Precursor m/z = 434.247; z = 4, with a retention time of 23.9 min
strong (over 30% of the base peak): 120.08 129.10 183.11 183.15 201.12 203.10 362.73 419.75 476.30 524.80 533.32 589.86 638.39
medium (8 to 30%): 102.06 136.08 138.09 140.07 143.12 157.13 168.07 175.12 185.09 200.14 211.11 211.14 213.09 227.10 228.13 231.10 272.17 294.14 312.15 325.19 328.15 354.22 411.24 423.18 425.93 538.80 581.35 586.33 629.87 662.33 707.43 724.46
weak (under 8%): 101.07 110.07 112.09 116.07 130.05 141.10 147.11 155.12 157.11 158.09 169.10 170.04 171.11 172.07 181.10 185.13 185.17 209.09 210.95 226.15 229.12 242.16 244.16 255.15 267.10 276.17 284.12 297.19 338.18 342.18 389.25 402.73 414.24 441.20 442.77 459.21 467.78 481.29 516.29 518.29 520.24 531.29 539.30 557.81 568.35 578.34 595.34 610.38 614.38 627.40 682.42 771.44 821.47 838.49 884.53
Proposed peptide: EVTEPLNLNPAKRPR, firm
Share of listed intensity explained: 65% | Cleavages seen: 10 of 14
Peaks accounted for:
175.12 y1
272.17 y2
627.40 y5
724.46 y6
362.73 y6++
242.16 y6+++
838.49 y7
419.75 y7++
476.30 y8++
533.32 y9++
589.86 y10++
638.39 y11++
425.93 y11+++
229.12 b2
459.21 b4
157.11 y1-H2O
158.09 y1-NH3
255.15 y2-NH3
610.38 y5-NH3
707.43 y6-NH3
354.22 y6-NH3++
821.47 y7-NH3
467.78 y8-NH3++
524.80 y9-NH3++
581.35 y10-NH3++
629.87 y11-NH3++
211.11 b2-H2O
312.15 b3-H2O
441.20 b4-H2O
102.06 a1
201.12 a2
141.10 internal PA-CO
169.10 internal PA
183.15 internal PL-CO
200.14 internal AK
203.10 internal TE-CO
209.09 internal EP-H2O
211.14 internal PL
213.09 internal TE-H2O
227.10 internal EP
228.13 internal LN
231.10 internal TE
297.19 internal PAK
325.19 internal PLN
328.15 internal TEP
342.18 internal NLN
112.09 R-NH3 immonium

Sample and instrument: The sample analysed here came from Homo sapiens. The sample: material: peripheral blood mononuclear cells; treatment: inflammatory stimulation; extract: nuclear proteins; method: Q Exactive LC-MS/MS. Protein digestion was performed with trypsin. Peptide fragmentation: HCD.